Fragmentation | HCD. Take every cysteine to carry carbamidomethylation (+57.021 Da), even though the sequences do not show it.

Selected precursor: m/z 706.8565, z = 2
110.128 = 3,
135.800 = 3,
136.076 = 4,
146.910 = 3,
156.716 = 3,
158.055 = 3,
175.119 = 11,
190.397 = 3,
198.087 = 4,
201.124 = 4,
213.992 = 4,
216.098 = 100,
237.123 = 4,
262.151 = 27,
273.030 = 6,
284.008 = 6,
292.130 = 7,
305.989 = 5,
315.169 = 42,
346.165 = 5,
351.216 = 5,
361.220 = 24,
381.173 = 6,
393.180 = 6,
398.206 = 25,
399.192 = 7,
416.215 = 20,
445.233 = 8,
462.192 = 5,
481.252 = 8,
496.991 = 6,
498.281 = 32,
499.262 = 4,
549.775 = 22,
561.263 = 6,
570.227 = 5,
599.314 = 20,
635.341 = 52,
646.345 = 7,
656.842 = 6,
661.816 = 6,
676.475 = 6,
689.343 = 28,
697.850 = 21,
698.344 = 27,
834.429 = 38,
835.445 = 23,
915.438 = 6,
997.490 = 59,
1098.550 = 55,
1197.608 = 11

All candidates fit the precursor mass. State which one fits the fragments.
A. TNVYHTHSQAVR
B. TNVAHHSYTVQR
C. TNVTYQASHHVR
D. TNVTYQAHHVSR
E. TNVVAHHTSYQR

(D)

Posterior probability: 0.99
Fragment annotation:
136.076,immonium Y
175.119,y1
198.087,b2-H2O
201.124,internal VT
216.098,b2
262.151,y2
292.130,internal YQ
315.169,b3
346.165,internal AHH
361.220,y3
393.180,internal TYQ
398.206,b4-H2O
399.192,b4-NH3
416.215,b4
445.233,internal AHHV
481.252,y4-NH3
498.281,y4
549.775,y9++
561.263,b5-H2O
599.314,y10++
635.341,y5
689.343,y6-NH3
697.850,precursor-H2O++
698.344,precursor-NH3++
834.429,y7
915.438,b8
997.490,y8
1098.550,y9
1197.608,y10